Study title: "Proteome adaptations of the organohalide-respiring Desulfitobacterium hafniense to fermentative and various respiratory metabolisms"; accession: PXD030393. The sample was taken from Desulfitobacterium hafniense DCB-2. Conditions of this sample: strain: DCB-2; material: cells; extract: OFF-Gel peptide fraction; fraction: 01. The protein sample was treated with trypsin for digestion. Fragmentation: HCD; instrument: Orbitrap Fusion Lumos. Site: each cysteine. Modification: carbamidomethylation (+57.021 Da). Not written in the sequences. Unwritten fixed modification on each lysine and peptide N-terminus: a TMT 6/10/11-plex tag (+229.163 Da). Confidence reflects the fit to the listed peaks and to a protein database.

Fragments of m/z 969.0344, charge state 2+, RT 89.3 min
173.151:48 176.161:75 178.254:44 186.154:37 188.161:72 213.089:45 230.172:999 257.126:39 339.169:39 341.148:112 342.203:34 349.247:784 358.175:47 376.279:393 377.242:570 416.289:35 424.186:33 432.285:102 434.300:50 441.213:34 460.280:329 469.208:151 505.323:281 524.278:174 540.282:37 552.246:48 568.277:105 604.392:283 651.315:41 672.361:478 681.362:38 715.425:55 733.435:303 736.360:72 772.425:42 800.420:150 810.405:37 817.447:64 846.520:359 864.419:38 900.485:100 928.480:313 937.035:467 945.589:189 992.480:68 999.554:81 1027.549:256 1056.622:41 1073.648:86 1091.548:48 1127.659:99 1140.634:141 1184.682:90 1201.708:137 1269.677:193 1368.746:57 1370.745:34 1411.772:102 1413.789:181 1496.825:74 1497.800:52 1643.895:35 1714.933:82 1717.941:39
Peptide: FM(ox)PDQQVIEVEK [99%]
Modifications: oxidation on M2
Molecular formula: C81[13C]8H143N17[15N]2O26S
Precursor mass error: +8.3 ppm
Bond coverage: 10 of 11
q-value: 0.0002
Protein: Ferredoxin (Dhaf_2795, B8FXA0)
Residues: 8-19
Taxon: Desulfitobacterium hafniense
Stretches of unproven order: P3-D4
Fragment annotation: 213.09 = int(PD), 230.17 = whole tag, 257.13 = int(QQ), 341.15 = int(PDQ), 342.20 = int(VIE), 349.25 = a1, 376.28 = y1, 377.24 = b1, 460.28 = b2-CH4SO, 469.21 = int(PDQQ), 505.32 = y2, 524.28 = b2, 568.28 = int(PDQQV), 604.39 = y3, 672.36 = b4-CH4SO, 681.36 = int(PDQQVI), 715.43 = y4-H2O, 733.44 = y4, 736.36 = b4, 800.42 = b5-CH4SO, 846.52 = y5, 864.42 = b5, 928.48 = b6-CH4SO, 937.04 = precursor-CH4SO 2+, 945.59 = y6, 992.48 = b6, 1027.55 = b7-CH4SO, 1056.62 = y7-NH3, 1073.65 = y7, 1091.55 = b7, 1140.63 = b8-CH4SO, 1184.68 = y8-NH3, 1201.71 = y8, 1269.68 = b9-CH4SO, 1368.75 = b10-CH4SO, 1413.79 = y10, 1496.83 = y11-CH4SO, 1497.80 = b11-CH4SO